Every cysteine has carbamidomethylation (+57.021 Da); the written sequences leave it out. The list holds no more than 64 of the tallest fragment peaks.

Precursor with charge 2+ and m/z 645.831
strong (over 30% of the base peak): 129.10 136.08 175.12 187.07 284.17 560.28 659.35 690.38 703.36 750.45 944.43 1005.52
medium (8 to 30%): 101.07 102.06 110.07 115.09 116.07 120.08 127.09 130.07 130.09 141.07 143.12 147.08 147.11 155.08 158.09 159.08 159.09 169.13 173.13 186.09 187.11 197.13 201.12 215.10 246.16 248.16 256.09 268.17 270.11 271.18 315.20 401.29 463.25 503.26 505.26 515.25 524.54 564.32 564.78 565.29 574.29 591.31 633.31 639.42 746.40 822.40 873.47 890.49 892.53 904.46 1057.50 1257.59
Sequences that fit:
- ADVDSLVQSQTK 0.99
PTMs: none
Intensity explained: 26%
Bonds covered: 8 of 11
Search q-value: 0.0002
Protein match: Syntaxin 5 (Tb10.61.2610, Q388I2)
Position in protein: 148-159
Order not fixed by the main ion series: A1-D2, S5-L6, S9-Q10
Labelled peaks:
- y1, 147.11
- y2, 248.16
- y4, 463.25
- y5, 591.31
- y6, 690.38
- y8, 890.49
- y9, 1005.52
- y9^2, 503.26
- b2, 187.07
- y1-H2O, 129.10
- y1-NH3, 130.09
- y5-NH3, 574.29
- y8-NH3, 873.47
- a2, 159.08
- immonium Q, 101.07

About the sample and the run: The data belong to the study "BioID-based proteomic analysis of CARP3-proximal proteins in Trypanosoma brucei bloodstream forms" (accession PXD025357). Sample: Trypanosoma brucei. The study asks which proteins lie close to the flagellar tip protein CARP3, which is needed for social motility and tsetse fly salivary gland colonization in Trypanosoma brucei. The sample: material: cells; time: bloodstream form. The digest was prepared with trypsin. Instrument used: Q Exactive. Processing: isotope clusters collapsed and converted to charge 1; other peaks left as measured.